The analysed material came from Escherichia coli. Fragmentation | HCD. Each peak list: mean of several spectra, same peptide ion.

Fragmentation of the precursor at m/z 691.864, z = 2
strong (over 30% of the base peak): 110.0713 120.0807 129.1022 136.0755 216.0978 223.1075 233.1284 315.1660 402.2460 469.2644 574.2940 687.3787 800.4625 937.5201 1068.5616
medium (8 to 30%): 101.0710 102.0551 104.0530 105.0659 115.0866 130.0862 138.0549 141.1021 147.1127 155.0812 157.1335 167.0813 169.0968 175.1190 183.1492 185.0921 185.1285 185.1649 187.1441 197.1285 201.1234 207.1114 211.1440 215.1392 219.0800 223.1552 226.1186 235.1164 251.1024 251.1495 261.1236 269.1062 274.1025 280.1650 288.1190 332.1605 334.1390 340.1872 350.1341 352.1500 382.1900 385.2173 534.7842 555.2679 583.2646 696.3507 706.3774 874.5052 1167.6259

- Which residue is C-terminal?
  Arginine, i.e. R.

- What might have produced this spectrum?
  1) SQVMHIIGDVAGR (0.99)

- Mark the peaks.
  101.07 = Q immonium, 104.05 = M immonium, 110.07 = H immonium, 175.12 = y1, 216.10 = b2, 223.16 = int. HI-CO, 251.15 = int. HI, 269.11 = int. MH, 315.17 = b3, 382.19 = int. MHI, 385.22 = y4-NH3, 402.25 = y4, 469.26 = y9^2, 534.78 = y10^2, 555.27 = a5, 574.29 = y6, 583.26 = b5, 687.38 = y7, 696.35 = b6, 800.46 = y8, 937.52 = y9, 1068.56 = y10, 1167.63 = y11

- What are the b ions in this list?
  b2, b3, b5 and b6.

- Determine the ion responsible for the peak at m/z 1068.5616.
  m/z 1068.5616 = y10; the last 10 residues (MHIIGDVAGR), charge 1+.

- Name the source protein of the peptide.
  Ribose-phosphate pyrophosphokinase (prs, P0A717), residues 202 to 214.